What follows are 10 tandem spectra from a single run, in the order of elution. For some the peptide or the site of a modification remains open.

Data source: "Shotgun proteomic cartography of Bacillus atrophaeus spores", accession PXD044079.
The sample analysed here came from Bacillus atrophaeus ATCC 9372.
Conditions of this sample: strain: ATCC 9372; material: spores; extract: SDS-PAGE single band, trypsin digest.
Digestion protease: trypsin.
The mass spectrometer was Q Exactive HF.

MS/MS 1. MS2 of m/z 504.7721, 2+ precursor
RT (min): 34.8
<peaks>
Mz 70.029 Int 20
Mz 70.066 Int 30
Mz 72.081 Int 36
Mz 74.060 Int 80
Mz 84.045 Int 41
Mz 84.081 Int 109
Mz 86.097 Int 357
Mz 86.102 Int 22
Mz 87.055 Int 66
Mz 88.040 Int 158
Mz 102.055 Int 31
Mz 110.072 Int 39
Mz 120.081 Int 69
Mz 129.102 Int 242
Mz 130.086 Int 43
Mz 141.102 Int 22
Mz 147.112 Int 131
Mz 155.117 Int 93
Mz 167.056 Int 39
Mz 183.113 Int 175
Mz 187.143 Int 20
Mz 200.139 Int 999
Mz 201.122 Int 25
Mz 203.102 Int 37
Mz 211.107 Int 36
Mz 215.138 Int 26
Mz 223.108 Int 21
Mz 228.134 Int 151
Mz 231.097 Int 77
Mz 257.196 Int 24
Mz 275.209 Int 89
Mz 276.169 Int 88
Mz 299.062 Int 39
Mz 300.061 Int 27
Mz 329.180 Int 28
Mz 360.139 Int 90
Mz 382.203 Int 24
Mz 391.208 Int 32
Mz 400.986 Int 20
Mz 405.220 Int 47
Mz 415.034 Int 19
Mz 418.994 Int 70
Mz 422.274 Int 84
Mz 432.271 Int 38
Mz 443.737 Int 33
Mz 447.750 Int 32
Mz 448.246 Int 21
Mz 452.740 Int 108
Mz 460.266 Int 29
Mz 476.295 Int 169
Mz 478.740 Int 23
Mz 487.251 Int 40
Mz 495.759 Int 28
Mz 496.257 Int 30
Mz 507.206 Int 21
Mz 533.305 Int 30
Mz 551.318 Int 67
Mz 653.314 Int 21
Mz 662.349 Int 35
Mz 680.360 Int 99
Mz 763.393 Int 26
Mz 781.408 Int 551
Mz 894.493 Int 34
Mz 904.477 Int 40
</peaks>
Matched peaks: 200.14 is a2, 781.41 is y6, 86.10 is L/I immonium, 129.10 is y1-H2O, 228.13 is b2, 147.11 is y1, 84.08 is K-NH3 immonium, 680.36 is y5, 360.14 is int TEE, 275.21 is y2, 276.17 is int FK, 422.27 is y3, 74.06 is T immonium, 231.10 is int TE, 120.08 is F immonium, 551.32 is y4, 87.06 is a1, 130.09 is y1-NH3, 84.05 is E-H2O immonium, 203.10 is int TE-CO, 211.11 is b2-NH3, 662.35 is y5-H2O, 894.49 is y7, 447.75 is y7++, 391.21 is y6++, 102.06 is E immonium, 496.26 is precursor-NH3++, 533.31 is y4-H2O, 329.18 is b3, 763.39 is y6-H2O, 215.14 is int LT, 257.20 is y2-H2O, 382.20 is y6-H2O++, 507.21 is int TEEF, 187.14 is int LT-CO
Peptide matches:
1. NLTEEFKK [very high]
Precursor error: +0.9 ppm
Bonds covered: 7 of 7
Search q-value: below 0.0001
Source protein: Alkaline phosphatase 4 (BATR1942_02305, A0ABM5LUH3)

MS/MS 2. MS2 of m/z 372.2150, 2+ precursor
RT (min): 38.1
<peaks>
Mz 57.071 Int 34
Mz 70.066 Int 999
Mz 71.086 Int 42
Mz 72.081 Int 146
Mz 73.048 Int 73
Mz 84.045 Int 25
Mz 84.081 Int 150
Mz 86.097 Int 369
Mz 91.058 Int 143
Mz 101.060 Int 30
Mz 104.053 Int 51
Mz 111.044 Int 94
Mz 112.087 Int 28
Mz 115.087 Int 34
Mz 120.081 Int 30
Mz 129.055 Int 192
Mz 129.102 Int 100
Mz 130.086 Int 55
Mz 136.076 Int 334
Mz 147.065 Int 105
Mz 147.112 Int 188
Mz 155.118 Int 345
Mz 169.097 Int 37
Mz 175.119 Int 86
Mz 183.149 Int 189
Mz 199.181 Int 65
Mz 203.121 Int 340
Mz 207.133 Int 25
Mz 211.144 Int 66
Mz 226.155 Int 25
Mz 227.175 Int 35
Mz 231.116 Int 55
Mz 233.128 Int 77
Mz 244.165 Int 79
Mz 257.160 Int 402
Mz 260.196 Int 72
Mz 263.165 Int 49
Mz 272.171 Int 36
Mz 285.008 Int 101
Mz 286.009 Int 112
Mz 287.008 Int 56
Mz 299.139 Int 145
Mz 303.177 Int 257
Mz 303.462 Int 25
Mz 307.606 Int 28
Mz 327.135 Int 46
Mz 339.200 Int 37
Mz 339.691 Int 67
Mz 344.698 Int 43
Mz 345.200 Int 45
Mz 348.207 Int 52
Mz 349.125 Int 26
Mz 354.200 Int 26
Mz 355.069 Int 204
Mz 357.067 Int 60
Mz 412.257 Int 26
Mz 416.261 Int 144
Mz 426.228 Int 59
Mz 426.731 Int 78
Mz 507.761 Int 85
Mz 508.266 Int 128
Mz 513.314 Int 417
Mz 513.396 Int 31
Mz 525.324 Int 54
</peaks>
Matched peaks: 70.07 is P immonium, 513.31 is y5, 257.16 is y5++, 86.10 is L/I immonium, 203.12 is a2, 303.18 is y3, 183.15 is int PI-CO, 72.08 is V immonium, 416.26 is y4, 175.12 is y1, 211.14 is int PI, 231.12 is b2, 104.05 is M immonium, 339.20 is int PIAG, 112.09 is R-NH3 immonium
Peptide matches:
1. VMPIAGR [high]
Precursor error: -0.7 ppm
Bonds covered: 4 of 6
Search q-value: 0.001
Source protein: Permease IIC component (BATR1942_17245, A0ABM5M2N8)

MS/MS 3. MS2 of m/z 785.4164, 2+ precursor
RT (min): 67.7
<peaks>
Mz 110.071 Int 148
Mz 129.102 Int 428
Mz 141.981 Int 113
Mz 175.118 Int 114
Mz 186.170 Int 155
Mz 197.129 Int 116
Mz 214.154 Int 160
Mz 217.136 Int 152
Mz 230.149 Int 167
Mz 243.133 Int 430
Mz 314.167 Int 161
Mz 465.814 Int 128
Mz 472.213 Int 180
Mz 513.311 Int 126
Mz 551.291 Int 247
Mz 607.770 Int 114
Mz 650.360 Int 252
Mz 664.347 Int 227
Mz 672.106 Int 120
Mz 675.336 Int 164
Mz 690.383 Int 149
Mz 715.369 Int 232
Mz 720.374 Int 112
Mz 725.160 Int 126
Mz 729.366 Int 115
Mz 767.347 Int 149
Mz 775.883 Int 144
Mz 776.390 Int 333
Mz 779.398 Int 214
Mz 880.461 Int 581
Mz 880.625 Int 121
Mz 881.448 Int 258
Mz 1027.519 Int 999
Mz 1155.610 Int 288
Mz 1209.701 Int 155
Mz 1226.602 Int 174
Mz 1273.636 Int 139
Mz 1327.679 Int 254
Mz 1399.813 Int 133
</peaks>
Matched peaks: 1027.52 is y9, 880.46 is y8, 243.13 is b2, 1155.61 is y10, 1327.68 is y12, 650.36 is y6, 551.29 is y5, 664.35 is y12++, 779.40 is y7, 230.15 is int TK, 314.17 is b3, 690.38 is b6, 175.12 is y1, 720.37 is y13-NH3++
Peptide matches:
1. IEATKFTEVGYVGR [very high]
Precursor error: -1.0 ppm
Bonds covered: 9 of 13
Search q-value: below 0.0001
Source protein: ATP-dependent protease ATPase subunit HslU (hslU, A0ABM5LW89)

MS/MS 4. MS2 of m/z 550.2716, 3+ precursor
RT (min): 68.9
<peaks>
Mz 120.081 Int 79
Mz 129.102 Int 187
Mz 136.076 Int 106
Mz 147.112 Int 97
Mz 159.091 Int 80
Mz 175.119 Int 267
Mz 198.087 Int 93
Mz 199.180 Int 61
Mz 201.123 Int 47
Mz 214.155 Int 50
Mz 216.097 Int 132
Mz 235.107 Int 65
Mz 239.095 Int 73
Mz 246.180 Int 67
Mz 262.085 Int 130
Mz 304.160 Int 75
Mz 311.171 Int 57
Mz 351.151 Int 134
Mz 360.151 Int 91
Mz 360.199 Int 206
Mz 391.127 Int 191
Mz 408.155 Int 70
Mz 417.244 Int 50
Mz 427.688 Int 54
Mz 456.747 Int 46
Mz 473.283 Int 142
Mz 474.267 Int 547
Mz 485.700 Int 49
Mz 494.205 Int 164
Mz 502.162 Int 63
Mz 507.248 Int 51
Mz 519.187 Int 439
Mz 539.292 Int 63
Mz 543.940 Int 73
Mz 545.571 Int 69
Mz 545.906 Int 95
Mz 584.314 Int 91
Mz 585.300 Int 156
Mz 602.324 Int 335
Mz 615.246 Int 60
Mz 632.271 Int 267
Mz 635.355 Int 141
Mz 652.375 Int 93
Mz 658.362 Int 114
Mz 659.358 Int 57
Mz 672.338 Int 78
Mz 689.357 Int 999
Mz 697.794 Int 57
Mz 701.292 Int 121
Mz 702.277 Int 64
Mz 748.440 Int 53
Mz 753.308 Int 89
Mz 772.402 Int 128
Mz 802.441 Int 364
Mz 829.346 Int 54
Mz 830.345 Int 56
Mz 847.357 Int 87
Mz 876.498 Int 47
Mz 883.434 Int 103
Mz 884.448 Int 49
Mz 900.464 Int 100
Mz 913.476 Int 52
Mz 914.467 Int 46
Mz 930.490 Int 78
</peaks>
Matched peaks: 689.36 is y6, 474.27 is y4, 519.19 is b4, 802.44 is y7, 602.32 is y5, 175.12 is y1, 632.27 is b5, 391.13 is b3, 585.30 is y5-NH3, 216.10 is int SQ, 262.09 is b2, 701.29 is b6-H2O, 198.09 is b2-CH4SO, 584.31 is y5-H2O, 847.36 is b7, 930.49 is y8, 304.16 is y2, 702.28 is b6-NH3, 502.16 is b4-NH3, 615.25 is b5-NH3, 830.35 is b7-H2O iso1, 829.35 is b7-H2O, 913.48 is y8-NH3, 417.24 is y3, 201.12 is int IS, 456.75 is y8-H2O++
Peptide matches:
1. M[Oxidation]NEQISQLSQGIER [very high]
Precursor error: +2.6 ppm
Bonds covered: 12 of 13
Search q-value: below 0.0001
Source protein: Spore coat protein (Inner coat) (BATR1942_17800, A0ABM5M2W8)

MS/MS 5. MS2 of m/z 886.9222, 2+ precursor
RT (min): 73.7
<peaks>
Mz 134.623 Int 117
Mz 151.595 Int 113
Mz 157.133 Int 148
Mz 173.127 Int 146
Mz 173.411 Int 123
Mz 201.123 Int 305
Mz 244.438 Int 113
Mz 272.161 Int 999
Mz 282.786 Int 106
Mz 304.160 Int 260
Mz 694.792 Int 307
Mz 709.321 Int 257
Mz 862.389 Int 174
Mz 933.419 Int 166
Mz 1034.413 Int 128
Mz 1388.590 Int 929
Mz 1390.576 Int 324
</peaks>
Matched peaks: 272.16 is b3, 1388.59 is y13, 694.79 is y13++, 201.12 is b2, 304.16 is y2, 862.39 is y8, 933.42 is y9, 173.13 is a2
Peptide matches:
1. SIAIPDNEAGDVTADER [high]
Precursor error: +4.2 ppm
Bonds covered: 6 of 16
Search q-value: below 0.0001
Source protein: Metabolite-phosphate dehydrogenase (BATR1942_12140, A0ABM5M056)

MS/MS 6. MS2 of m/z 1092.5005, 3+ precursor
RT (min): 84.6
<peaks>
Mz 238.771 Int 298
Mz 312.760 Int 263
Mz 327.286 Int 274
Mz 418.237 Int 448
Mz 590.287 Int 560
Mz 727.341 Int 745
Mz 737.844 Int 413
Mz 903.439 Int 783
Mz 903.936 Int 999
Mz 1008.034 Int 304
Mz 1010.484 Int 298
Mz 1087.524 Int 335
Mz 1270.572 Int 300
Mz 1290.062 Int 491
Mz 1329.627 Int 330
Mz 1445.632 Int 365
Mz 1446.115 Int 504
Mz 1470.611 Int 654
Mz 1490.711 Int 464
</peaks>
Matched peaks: 903.94 is y16++ iso1, 903.44 is y16++, 727.34 is y6, 1470.61 is b14, 590.29 is y5, 1290.06 is y23++, 1490.71 is y13, 418.24 is y3, 1445.63 is y26++, 1010.48 is y9-H2O
Peptide matches:
1. AGEKPVDDNWGADDPAFYGELTTVHGDDRK [low]

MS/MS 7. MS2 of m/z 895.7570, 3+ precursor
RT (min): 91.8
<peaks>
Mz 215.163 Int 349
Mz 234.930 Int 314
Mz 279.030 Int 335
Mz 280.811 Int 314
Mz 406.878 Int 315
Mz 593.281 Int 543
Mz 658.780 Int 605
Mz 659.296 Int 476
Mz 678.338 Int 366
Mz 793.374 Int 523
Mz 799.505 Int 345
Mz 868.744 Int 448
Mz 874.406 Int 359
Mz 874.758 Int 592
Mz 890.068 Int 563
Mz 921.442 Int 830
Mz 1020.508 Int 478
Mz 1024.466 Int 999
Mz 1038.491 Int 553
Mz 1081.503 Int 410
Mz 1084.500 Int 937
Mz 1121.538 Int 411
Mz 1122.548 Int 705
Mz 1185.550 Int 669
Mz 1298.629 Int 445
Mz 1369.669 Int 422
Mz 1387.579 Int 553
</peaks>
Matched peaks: 1024.47 is b10, 1084.50 is y8, 921.44 is y7, 1185.55 is y9, 658.78 is b12++, 890.07 is precursor-NH3+++, 593.28 is y9++, 793.37 is y6, 1020.51 is y8-CH4SO, 1298.63 is y10, 1369.67 is y11, 1081.50 is y18++
Peptide matches:
1. GTLDHSADNLYEALTYQDKVM[Oxidation]ER [high]
Precursor error: +3.9 ppm
Bonds covered: 8 of 22
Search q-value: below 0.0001
Source protein: Oligopeptidase F (BATR1942_03410, A0ABM5LV82)

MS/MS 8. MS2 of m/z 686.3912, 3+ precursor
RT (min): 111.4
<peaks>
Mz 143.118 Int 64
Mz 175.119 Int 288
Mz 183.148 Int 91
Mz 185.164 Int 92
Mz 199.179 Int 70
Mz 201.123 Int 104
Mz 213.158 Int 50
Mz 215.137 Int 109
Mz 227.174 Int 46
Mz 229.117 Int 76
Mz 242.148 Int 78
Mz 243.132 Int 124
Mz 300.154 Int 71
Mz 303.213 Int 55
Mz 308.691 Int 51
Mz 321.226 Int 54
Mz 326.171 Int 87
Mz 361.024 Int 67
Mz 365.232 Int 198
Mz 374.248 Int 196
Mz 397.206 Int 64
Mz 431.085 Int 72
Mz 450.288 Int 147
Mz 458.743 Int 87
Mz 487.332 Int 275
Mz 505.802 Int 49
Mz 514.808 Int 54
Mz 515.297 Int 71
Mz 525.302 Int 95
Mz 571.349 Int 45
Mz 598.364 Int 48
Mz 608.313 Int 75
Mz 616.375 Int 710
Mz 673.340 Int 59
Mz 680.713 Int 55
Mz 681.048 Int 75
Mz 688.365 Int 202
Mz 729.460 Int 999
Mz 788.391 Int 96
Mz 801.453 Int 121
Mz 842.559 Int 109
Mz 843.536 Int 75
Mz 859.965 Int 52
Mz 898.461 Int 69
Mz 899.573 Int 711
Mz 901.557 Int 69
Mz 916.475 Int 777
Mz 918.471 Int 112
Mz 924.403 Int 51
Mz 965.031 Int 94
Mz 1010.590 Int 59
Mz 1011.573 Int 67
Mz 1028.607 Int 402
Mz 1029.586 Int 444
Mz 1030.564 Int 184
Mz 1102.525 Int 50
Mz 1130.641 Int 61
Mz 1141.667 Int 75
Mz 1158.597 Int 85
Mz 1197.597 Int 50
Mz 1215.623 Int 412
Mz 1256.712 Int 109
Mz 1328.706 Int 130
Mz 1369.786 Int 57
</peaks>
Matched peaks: 729.46 is y6, 916.48 is b8, 899.57 is y8, 616.38 is y5, 1215.62 is b11, 1028.61 is y9, 175.12 is y1, 487.33 is y4, 688.37 is b6, 365.23 is y6++, 374.25 is y3, 450.29 is y8++, 1328.71 is b12, 243.13 is int IE, 801.45 is b7, 1256.71 is y11, 215.14 is int IE-CO, 201.12 is int ID-CO, 525.30 is b5, 965.03 is y17++, 326.17 is int PID, 458.74 is b8++, 1158.60 is b10, 229.12 is int ID, 681.05 is precursor-NH3+++ iso1, 608.31 is b11++, 300.15 is int IDA, 199.18 is int II-CO, 898.46 is b8-H2O, 1011.57 is y9-NH3, 397.21 is int PIDA, 1010.59 is y9-H2O, 1369.79 is y12, 303.21 is y2, 680.71 is precursor-NH3+++, 321.23 is b3-H2O, 514.81 is y9++, 859.97 is y15++, 308.69 is y5++, 1197.60 is b11-H2O, 505.80 is y9-H2O++, 598.36 is y5-H2O, 227.17 is int II, 571.35 is y10++
Peptide matches:
1. KPIDAYLDIEGIIEIAKR [very high]
Precursor error: -2.5 ppm
Bonds covered: 15 of 17
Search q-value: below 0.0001
Source protein: Pyruvate carboxylase (BATR1942_05205, A0ABM5LVT0)

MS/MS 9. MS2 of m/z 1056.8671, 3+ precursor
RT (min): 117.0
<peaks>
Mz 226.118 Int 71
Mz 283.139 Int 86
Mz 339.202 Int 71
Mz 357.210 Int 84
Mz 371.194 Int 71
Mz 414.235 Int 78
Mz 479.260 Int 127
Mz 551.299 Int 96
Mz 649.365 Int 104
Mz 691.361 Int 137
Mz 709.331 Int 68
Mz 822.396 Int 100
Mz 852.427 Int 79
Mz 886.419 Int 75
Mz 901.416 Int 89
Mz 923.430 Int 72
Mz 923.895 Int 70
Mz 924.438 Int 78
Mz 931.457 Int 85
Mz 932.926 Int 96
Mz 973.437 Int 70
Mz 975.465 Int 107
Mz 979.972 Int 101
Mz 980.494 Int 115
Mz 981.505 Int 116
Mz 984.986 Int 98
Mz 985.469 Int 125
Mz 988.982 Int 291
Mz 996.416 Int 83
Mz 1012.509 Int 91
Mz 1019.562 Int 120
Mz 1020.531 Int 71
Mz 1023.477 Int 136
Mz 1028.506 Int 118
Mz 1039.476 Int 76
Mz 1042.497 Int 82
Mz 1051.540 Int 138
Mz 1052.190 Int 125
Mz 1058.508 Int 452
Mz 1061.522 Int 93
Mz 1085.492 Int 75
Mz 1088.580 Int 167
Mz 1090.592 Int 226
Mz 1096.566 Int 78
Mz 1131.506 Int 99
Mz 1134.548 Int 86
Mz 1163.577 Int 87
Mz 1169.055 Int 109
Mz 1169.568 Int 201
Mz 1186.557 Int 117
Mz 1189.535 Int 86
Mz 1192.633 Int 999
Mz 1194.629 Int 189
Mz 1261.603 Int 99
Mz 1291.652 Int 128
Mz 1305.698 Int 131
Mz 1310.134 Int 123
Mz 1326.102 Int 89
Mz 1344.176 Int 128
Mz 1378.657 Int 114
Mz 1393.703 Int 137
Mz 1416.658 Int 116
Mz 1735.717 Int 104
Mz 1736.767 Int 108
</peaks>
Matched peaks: 1192.63 is y11, 988.98 is b17++, 479.26 is y4, 1028.51 is b18-H2O++, 1186.56 is b10, 1416.66 is b12, 649.37 is y6, 979.97 is b17-H2O++, 551.30 is b5, 283.14 is b3-H2O, 357.21 is int DKI, 414.24 is b4, 923.43 is b16-H2O++
Peptide matches:
1. DGKLHYEETITEGFDKIPDAFLGLFQGK [high]
Precursor error: -0.6 ppm
Bonds covered: 7 of 27
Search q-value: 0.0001
Source protein: Oxidoreductase (BATR1942_01325, A0ABM5LU34)

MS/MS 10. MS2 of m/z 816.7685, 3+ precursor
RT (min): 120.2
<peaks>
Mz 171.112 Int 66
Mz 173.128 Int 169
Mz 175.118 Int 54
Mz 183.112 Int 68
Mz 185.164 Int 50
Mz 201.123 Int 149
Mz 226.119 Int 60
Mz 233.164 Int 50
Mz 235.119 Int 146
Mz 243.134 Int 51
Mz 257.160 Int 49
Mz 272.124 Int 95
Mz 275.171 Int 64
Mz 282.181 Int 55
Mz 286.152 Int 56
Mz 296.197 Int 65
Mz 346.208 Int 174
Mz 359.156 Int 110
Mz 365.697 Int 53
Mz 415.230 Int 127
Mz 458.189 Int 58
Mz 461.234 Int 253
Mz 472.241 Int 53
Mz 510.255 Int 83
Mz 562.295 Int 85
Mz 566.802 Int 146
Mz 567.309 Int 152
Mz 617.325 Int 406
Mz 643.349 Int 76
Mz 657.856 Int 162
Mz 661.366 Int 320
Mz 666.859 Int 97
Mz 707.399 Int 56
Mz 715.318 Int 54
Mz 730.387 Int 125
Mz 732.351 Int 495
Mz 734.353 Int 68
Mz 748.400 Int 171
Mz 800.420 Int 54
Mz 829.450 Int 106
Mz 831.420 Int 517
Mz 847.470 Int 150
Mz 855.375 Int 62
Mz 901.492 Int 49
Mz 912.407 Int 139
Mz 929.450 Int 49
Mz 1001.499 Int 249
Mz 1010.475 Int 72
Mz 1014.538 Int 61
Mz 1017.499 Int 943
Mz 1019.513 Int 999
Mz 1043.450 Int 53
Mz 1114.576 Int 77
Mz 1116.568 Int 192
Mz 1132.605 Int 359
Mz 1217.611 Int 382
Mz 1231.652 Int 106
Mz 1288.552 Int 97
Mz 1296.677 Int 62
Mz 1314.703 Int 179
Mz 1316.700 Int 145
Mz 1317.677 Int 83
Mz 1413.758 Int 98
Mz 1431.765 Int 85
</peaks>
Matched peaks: 1019.51 is b10, 1017.50 is y9, 831.42 is y8, 732.35 is y7, 617.33 is y6, 1217.61 is y11, 1132.61 is b11, 661.37 is b6, 461.23 is y4, 1001.50 is b10-H2O, 1116.57 is y10, 1314.70 is b13-H2O, 346.21 is y3, 748.40 is b7, 173.13 is int VT-CO, 657.86 is b13-H2O++, 567.31 is b11++ iso1, 847.47 is b8, 201.12 is int VT, 235.12 is b2, 566.80 is b11++, 1316.70 is y12, 415.23 is b8-H2O++, 730.39 is b7-H2O, 359.16 is int SVGD, 829.45 is b8-H2O, 1231.65 is b12, 1413.76 is b14-H2O, 666.86 is b13++, 272.12 is int VGD, 1431.77 is b14, 562.30 is b5, 510.26 is b10++, 1114.58 is b11-H2O, 643.35 is b6-H2O, 183.11 is int VT-H2O, 275.17 is y2, 707.40 is b14-H2O++, 286.15 is int VW, 715.32 is y7-NH3, 800.42 is b15-H2O++, 365.70 is b7-H2O++, 257.16 is y2-H2O
Peptide matches:
1. HPLDVVSVGDIVTVWVDGVDAQK [high]
Precursor error: +5.7 ppm
Bonds covered: 16 of 22
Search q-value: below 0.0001
Source protein: RNA helicase (BATR1942_21115, A0ABM5M4F1)